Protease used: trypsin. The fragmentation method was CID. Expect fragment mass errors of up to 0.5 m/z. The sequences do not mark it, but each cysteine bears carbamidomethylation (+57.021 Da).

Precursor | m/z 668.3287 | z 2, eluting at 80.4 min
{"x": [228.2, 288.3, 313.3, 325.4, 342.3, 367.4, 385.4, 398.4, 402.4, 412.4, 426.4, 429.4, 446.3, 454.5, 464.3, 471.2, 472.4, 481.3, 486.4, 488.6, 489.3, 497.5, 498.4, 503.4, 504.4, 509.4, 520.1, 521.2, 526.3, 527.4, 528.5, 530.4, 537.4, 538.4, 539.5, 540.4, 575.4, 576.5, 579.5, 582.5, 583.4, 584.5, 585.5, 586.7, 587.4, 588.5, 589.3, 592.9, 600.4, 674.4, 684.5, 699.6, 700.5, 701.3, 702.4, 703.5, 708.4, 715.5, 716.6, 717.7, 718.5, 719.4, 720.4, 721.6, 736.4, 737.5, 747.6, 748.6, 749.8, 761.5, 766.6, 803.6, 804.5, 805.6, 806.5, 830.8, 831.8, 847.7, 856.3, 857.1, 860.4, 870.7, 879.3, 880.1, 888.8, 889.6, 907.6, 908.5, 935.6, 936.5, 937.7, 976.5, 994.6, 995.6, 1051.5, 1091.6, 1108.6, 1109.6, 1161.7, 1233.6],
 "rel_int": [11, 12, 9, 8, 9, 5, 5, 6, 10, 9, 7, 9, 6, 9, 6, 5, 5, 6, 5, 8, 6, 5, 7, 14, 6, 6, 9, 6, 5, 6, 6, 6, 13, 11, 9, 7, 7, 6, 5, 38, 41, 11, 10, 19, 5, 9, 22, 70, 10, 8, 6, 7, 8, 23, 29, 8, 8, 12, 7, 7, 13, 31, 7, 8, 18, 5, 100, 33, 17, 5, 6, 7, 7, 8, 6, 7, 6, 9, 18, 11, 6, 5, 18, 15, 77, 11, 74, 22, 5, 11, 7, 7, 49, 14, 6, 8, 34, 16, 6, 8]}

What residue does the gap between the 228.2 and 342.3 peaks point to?
For a gap of 114.1, the match is asparagine (N), with residue mass 114.0.

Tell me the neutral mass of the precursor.
From (m/z − 1.00728) × 2 we get 1334.643 Da.

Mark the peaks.
747.6 [y(6)]; 907.6 [y(7)]; 994.6 [y(8)]; 583.4 [y(5)-NH3]; 1108.6 [y(9)]; 748.6 [y(6) 13C]; 719.4 [b(6)-NH3]; 908.5 [y(7) 13C]; 589.3 [b(5)]; 736.4 [b(6)]; 1109.6 [y(9) 13C]; 503.4 [y(4)]; 995.6 [y(8) 13C]; 718.5 [b(6)-H2O]; 288.3 [y(2)]; 584.5 [y(5)-NH3 13C]; 228.2 [b(2)]; 402.4 [y(3)]; 600.4 [y(5)]; 342.3 [b(3)]; 429.4 [b(4)]; 412.4 [b(4)-NH3]; 454.5 [y(7)^2]; 1091.6 [y(9)-NH3]; 708.4 [a(6)]; 720.4 [b(6)-NH3 13C]; 976.5 [y(8)-H2O]; 1161.7 [b(10)]; 504.4 [y(4) 13C]; 737.5 [b(6) 13C]; 385.4 [y(3)-NH3]; 486.4 [y(4)-NH3]

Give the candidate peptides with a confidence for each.
* LNNSCFPTNLR - 0.99

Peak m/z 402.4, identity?
You are looking at y(3) at m/z 402.4, which corresponds to the last 3 residues (NLR), charge 1+.